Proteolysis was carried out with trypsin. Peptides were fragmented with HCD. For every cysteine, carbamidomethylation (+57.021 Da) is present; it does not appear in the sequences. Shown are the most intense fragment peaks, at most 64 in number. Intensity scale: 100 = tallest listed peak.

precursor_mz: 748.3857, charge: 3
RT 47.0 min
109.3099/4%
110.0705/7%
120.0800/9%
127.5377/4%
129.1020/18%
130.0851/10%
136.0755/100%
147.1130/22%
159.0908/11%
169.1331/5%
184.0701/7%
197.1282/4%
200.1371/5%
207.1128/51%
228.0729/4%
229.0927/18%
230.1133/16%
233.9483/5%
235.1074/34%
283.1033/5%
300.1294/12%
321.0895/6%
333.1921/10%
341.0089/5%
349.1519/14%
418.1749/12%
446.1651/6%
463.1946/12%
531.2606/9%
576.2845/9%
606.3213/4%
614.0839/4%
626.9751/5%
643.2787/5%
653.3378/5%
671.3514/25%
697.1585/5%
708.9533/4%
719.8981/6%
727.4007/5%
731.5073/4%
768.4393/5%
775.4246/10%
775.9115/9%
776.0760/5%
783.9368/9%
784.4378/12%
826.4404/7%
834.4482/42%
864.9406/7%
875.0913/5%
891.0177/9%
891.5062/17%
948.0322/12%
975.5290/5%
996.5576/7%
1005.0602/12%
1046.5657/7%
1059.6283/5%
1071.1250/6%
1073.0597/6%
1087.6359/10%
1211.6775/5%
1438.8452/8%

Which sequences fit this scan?
YANNLTQLDNGVRIPPSGWK (99%)

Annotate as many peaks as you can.
129.1020 -> y1-H2O+; 130.0851 -> y1-NH3+; 136.0755 -> immonium Y; 147.1130 -> y1+; 159.0908 -> immonium W; 207.1128 -> a2+; 229.0927 -> int(NN); 230.1133 -> int(TQ); 235.1074 -> b2+; 300.1294 -> int(ANN); 333.1921 -> y2+; 349.1519 -> b3+; 446.1651 -> b4-NH3+; 463.1946 -> b4+; 576.2845 -> b5+; 653.3378 -> y6-H2O+; 671.3514 -> y6+; 719.8981 -> y13++; 784.4378 -> y7+; 826.4404 -> b15-H2O++; 834.4482 -> y15++

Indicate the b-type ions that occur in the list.
b2, b3, b4 and b5.

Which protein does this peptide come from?
Ubiquitin carboxyl-terminal hydrolase 13 (USP13, Q92995), residues 191 to 210.

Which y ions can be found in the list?
y1, y2, y6, y7, y13 and y15.

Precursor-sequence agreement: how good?
m/z (calc) = 748.3904; error = -6.3 ppm.